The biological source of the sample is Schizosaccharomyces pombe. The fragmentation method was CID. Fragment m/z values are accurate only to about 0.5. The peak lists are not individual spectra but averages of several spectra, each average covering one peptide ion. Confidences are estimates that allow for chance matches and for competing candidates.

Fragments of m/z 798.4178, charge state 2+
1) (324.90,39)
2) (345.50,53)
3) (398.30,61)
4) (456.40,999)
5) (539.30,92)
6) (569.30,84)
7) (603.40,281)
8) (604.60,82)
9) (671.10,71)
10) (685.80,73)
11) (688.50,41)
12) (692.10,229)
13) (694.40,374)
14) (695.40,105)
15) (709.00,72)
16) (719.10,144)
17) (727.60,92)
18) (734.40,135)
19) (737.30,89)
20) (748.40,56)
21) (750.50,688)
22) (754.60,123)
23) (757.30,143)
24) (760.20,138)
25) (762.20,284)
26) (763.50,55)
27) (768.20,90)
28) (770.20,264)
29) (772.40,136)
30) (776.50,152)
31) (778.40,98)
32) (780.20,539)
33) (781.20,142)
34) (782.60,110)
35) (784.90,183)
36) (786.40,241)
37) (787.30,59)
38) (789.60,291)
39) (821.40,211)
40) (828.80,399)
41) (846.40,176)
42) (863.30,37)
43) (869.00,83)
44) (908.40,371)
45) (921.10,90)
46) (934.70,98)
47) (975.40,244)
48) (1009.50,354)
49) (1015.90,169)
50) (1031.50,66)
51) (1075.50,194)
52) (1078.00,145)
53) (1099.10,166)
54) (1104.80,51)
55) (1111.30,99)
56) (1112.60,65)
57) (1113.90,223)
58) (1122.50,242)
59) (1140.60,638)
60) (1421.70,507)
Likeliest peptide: TILC[Carbamidomethyl]VTSAFM[Oxidation]PAIR - very high
Monoisotopic mass: 1594.8211 Da
Intensity explained: 47%
Bonds covered: 7 of 13
From protein: GPI ethanolamine phosphate transferase 2 (las21, Q09782)
Residues: 518-531
Residues whose order the peaks leave open: T1-V5, P11-I13
Peak assignments:
y4: 456.40
b5-H2O: 569.30
y5: 603.40
y5 iso1: 604.60
b6: 688.50
y6: 750.50
b7-H2O: 757.30
precursor-H2O²⁺: 789.60
y7: 821.40
b8: 846.40
y8: 908.40
b9-H2O: 975.40
y9: 1009.50
a10: 1112.60
b10-H2O: 1122.50
b10: 1140.60
b13: 1421.70